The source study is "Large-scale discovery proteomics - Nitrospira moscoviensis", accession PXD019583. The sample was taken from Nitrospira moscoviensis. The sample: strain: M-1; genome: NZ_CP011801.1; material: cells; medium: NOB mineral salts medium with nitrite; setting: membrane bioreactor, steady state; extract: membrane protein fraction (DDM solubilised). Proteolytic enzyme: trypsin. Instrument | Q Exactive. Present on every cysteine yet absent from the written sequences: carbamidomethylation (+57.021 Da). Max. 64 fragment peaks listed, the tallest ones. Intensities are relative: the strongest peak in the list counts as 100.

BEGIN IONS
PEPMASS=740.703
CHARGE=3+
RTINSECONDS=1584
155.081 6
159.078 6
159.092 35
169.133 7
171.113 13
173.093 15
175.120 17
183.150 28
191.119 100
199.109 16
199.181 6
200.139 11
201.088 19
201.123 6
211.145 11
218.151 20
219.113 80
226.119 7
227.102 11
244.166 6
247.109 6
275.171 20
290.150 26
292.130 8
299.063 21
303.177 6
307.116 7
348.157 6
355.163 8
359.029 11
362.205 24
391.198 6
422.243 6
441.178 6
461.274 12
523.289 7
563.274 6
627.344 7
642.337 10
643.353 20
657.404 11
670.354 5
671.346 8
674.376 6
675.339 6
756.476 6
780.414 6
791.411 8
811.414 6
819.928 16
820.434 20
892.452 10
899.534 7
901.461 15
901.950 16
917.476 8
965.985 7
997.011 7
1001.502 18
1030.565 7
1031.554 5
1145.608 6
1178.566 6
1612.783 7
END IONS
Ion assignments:
- 218.151: y2
- 275.171: y3
- 362.205: y4
- 461.274: y5
- 674.376: y13++
- 791.411: y15++
- 819.928: y16++
- 901.461: y17++
- 965.985: y18++
- 1001.502: y19++
- 219.113: b2
- 290.150: b3
- 200.139: y2-H2O
- 201.123: y2-NH3
- 173.093: y4-NH3++
- 811.414: y16-NH3++
- 892.452: y17-H2O++
- 191.119: a2
- 159.078: int. SA
- 201.088: int. AE
- 292.130: int. GSF
- 348.157: int. FAE
- 820.434: y16++ isotope
Match: AFAEYGSFTTLRESAQVSGAK
Est. probability: 0.99
Modifications: none
Backbone bonds with an ion: 10 of 20
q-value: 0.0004
Order not fixed by the main ion series: A1-F2, S7-F8, T9-Q16, A20-K21